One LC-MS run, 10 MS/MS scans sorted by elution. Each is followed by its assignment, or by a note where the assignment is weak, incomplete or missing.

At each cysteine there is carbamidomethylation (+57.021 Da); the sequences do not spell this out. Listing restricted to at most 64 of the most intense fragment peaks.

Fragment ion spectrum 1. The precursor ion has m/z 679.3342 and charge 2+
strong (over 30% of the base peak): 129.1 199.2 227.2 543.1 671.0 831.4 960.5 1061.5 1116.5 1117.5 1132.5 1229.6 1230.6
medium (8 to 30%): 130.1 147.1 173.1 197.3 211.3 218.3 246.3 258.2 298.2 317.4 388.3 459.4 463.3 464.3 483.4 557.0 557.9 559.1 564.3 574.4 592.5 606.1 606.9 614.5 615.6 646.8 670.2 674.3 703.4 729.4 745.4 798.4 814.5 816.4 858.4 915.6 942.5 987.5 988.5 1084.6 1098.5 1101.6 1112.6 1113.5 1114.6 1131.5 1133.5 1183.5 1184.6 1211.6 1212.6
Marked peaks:
147.1	y(1)+
246.3	y(2)+
729.4	y(6)+
858.4	y(7)+
987.5	y(8)+
1116.5	y(9)+
1229.6	y(10)+
615.6	y(10)++
1112.6	b(9)+
1211.6	b(10)+
129.1	y(1)-H2O+
1098.5	y(9)-H2O+
483.4	b(8)++ or b(4)-NH3+
1113.5	b(9)+ isotope
1117.5	y(9)+ isotope
1230.6	y(10)+ isotope
Leading candidate: KLEEEGEQFVK with a sodium ion in place of a proton (+21.982 Da) (unlocalised), probability 0.90
Organism: Homo sapiens

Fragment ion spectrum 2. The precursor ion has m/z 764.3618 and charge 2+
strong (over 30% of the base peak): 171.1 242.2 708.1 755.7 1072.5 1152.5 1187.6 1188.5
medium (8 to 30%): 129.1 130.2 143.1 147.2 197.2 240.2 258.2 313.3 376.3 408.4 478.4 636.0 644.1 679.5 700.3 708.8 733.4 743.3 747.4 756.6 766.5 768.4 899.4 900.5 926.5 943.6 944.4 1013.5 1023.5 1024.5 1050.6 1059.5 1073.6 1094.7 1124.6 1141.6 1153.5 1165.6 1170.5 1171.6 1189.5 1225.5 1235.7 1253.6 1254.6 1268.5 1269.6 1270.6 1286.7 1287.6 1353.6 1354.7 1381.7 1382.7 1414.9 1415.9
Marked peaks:
147.2	y(1)+
376.3	y(3)+
743.3	y(6)+
943.6	y(8)+
1072.5	y(9)+
1187.6	y(10)+
1286.7	y(11)+
644.1	y(11)++
679.5	y(12)++
708.1	y(13)++
171.1	b(2)+
242.2	b(3)+
1023.5	b(10)+
1152.5	b(11)+
1253.6	b(12)+
1381.7	b(13)+
258.2	y(2)-NH3+
926.5	y(8)-NH3+
1170.5	y(10)-NH3+
1269.6	y(11)-NH3+
1235.7	b(12)-H2O+
143.1	a(2)+
313.3	a(4)+
1124.6	a(11)+
755.7	prec-H2O++
944.4	y(8)+ isotope
1073.6	y(9)+ isotope
1153.5	b(11)+ isotope
1171.6	y(10)-NH3+ isotope
1188.5	y(10)+ isotope
1254.6	b(12)+ isotope
1287.6	y(11)+ isotope
Leading candidate: LGAVDESLSEETQK with a sodium ion in place of a proton (+21.982 Da) (unlocalised), probability 0.90
Organism: Homo sapiens

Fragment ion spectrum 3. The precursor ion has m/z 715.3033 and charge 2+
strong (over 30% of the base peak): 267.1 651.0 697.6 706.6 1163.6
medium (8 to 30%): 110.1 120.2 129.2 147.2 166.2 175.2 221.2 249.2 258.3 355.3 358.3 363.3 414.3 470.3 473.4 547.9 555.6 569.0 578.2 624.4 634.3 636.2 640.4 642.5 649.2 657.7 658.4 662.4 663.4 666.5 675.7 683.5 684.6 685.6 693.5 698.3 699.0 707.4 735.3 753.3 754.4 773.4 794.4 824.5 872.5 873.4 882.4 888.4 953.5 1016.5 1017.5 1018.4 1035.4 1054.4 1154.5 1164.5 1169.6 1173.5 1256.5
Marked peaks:
147.2	y(1)+
773.4	y(6)+
888.4	y(7)+
1016.5	y(8)+
1163.6	y(9)+
651.0	y(10)++
267.1	b(2)+
414.3	b(3)+
794.4	b(6)+
1154.5	b(9)+
129.2	y(1)-H2O+
249.2	b(2)-H2O+
706.6	prec-H2O++
110.1	Imm-H
120.2	Imm-F
1017.5	y(8)+ isotope
1164.5	y(9)+ isotope
Leading candidate: EHFQDDVFNEK plus a sodium ion in place of a proton (+21.982 Da), site not determined, probability 0.90
Organism: Homo sapiens

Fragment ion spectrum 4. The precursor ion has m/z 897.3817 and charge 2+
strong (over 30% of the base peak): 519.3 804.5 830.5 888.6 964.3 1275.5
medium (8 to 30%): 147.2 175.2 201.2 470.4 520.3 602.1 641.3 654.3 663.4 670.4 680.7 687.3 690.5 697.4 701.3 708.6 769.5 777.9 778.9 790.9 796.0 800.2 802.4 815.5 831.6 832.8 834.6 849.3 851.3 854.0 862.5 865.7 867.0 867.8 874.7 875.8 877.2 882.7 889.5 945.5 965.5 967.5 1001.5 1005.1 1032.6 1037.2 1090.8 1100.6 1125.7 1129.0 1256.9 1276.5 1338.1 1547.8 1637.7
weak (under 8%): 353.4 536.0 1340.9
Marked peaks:
175.2	y(1)+
519.3	y(5)+
830.5	y(8)+
945.5	y(9)+
1032.6	y(10)+
849.3	b(7)+
964.3	b(8)+
1275.5	b(11)+
888.6	prec-H2O++
520.3	y(5)+ isotope
831.6	y(8)+ isotope
965.5	b(8)+ isotope
1276.5	b(11)+ isotope
Leading candidate: ADNFEYSDPVDGSISR with a sodium ion in place of a proton (+21.982 Da); the site is not settled, probability 0.35

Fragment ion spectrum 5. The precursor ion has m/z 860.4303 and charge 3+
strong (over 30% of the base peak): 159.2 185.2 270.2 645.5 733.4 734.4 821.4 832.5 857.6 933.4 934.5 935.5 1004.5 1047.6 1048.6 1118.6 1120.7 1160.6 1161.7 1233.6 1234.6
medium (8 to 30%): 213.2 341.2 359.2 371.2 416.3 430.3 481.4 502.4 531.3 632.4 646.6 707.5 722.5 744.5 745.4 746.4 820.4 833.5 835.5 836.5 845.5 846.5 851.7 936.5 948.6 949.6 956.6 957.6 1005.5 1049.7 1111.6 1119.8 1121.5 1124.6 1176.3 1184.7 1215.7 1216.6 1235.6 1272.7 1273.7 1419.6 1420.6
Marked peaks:
371.2	y(3)+
531.3	y(4)+
632.4	y(5)+
733.4	y(6)+
832.5	y(7)+
933.4	y(8)+
1004.5	y(9)+
1118.6	y(10)+
1419.6	y(12)+
213.2	b(2)+
270.2	b(3)+
341.2	b(4)+
821.4	b(8)+
1047.6	b(10)+
1160.6	b(11)+
722.5	b(13)-H2O++
185.2	a(2)+
1233.6	y(11)+ or y(22)++
159.2	Imm-W
734.4	y(6)+ isotope
833.5	y(7)+ isotope
1005.5	y(9)+ isotope
1048.6	b(10)+ isotope
1161.7	b(11)+ isotope
1420.6	y(12)+ isotope
Leading candidate: IVGAPMHDLLLWN[+0.9840]NATVTTCHSK, probability 0.70; alternatively IVGAPMHDLLLWNN[+0.9840]ATVTTCHSK, probability 0.25
Localization is not certain.
Organism: Homo sapiens

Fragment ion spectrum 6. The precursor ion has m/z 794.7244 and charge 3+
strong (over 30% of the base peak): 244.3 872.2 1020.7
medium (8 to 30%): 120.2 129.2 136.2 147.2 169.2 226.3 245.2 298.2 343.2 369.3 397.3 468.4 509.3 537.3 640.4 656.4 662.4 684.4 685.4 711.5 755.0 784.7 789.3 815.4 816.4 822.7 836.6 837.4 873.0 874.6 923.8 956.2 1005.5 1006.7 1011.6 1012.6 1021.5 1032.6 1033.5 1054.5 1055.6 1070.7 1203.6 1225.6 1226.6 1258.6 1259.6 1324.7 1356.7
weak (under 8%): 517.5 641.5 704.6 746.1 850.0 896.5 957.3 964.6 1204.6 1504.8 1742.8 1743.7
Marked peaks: none made
Leading candidate: no reliable match

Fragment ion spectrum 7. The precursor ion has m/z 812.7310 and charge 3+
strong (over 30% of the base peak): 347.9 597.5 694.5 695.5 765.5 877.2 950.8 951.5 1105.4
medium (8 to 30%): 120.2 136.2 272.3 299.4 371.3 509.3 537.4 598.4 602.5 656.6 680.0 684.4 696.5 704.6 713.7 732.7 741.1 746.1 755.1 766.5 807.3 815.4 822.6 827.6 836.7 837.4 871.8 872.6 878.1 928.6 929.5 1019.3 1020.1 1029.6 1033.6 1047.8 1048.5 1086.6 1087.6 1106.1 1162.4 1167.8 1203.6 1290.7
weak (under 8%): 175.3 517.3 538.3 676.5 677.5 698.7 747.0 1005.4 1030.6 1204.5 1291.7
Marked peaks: none made
Leading candidate: unknown

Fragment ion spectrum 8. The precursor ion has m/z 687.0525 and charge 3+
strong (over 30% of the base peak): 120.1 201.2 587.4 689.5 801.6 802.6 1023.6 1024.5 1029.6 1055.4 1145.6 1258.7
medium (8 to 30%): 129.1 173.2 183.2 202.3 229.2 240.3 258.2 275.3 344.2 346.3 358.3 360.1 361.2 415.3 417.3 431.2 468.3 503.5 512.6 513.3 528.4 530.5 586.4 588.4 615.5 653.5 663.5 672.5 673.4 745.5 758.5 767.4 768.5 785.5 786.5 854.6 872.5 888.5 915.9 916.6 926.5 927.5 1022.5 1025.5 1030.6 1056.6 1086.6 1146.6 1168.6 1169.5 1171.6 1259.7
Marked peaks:
275.3	y(3)+
346.3	y(4)+
417.3	y(5)+
530.5	y(6)+
587.4	y(7)+
801.6	y(9)+
1029.6	y(11)+
1086.6	y(12)+
258.2	b(2)+
468.3	b(4)+
615.5	b(5)+
672.5	b(6)+
785.5	b(7)+
872.5	b(8)+
1145.6	b(11)+
1258.7	b(12)+
129.1	y(1)-H2O+
201.2	y(2)-NH3+
767.4	b(7)-H2O+
768.5	b(7)-NH3+
854.6	b(8)-H2O+
120.1	Imm-F
588.4	y(7)+ isotope
673.4	b(6)+ isotope
786.5	b(7)+ isotope
802.6	y(9)+ isotope
1146.6	b(11)+ isotope
1259.7	b(12)+ isotope
Leading candidate: KEPLFGISTGN[+0.9840]LITGLAAGAK, probability 0.95
Precursor error: -0.2 ppm | Matched intensity: 54% | Organism: Homo sapiens

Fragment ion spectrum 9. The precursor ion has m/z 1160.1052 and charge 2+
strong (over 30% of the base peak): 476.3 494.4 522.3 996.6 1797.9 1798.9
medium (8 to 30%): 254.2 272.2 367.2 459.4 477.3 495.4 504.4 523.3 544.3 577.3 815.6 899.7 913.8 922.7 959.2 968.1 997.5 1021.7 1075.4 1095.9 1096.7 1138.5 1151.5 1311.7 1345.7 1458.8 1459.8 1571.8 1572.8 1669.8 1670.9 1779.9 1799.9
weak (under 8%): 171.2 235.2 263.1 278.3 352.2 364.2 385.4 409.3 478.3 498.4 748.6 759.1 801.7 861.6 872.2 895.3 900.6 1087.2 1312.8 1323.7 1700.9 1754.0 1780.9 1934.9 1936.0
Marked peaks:
278.3	y(2)+
476.3	y(4)+
577.3	y(5)+
1311.7	y(12)+
1458.8	y(13)+
1571.8	y(14)+
1700.9	y(15)+
1797.9	y(16)+
899.7	y(16)++
1934.9	y(17)+
968.1	y(17)++
1075.4	y(19)++
171.2	b(2)+
272.2	b(3)+
385.4	b(4)+
522.3	b(5)+
748.6	b(7)+
861.6	b(8)+
1345.7	b(12)+
759.1	b(14)++
815.6	b(15)++
872.2	b(16)++
922.7	b(17)++
1021.7	b(19)++
1087.2	b(20)++
459.4	y(4)-NH3+
1779.9	y(16)-H2O+
959.2	y(17)-H2O++
254.2	b(3)-H2O+
367.2	b(4)-H2O+
504.4	b(5)-H2O+
494.4	a(5)+
477.3	y(4)+ isotope
523.3	b(5)+ isotope
1312.8	y(12)+ isotope
1572.8	y(14)+ isotope
1798.9	y(16)+ isotope
1936.0	y(17)+ isotope
Leading candidate: GITLHPELFSIDNGLLTPTMK plus a sodium ion in place of a proton (+21.982 Da), site not determined, probability 0.90
Organism: Homo sapiens

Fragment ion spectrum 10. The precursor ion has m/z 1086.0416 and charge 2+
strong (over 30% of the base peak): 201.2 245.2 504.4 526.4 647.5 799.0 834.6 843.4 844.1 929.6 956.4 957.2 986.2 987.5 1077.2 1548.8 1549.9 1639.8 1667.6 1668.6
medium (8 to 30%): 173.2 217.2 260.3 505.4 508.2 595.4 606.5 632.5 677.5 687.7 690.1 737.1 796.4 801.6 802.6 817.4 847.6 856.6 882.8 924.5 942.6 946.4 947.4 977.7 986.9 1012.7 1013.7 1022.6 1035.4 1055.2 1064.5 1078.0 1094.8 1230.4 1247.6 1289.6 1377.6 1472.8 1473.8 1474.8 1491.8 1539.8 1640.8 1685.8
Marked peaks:
260.3	y(2)+
504.4	y(4)+
632.5	y(6)+
1491.8	y(13)+
1548.8	y(14)+
1685.8	y(15)+
843.4	y(15)++
929.6	y(17)++
986.2	y(18)++
201.2	b(2)+
817.4	b(8)+
946.4	b(9)+
647.5	b(12)++
1539.8	b(14)+
799.0	b(15)++
956.4	b(18)++
1473.8	y(13)-H2O+
173.2	a(2)+
595.4	a(6)+
834.6	b(16)++ or y(15)-H2O++
1077.2	prec-H2O++
505.4	y(4)+ isotope
1549.9	y(14)+ isotope
Leading candidate: TVIGDHGDELFSVFGAPFLK and a sodium ion in place of a proton (+21.982 Da), position not fixed by the fragments, probability 0.90
Organism: Homo sapiens

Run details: Taxonomy: Homo sapiens. Proteins were digested with trypsin. Instrument: Orbitrap Fusion (fragmentation by HCD). MS2 resolution: low (0.5 m/z tolerance).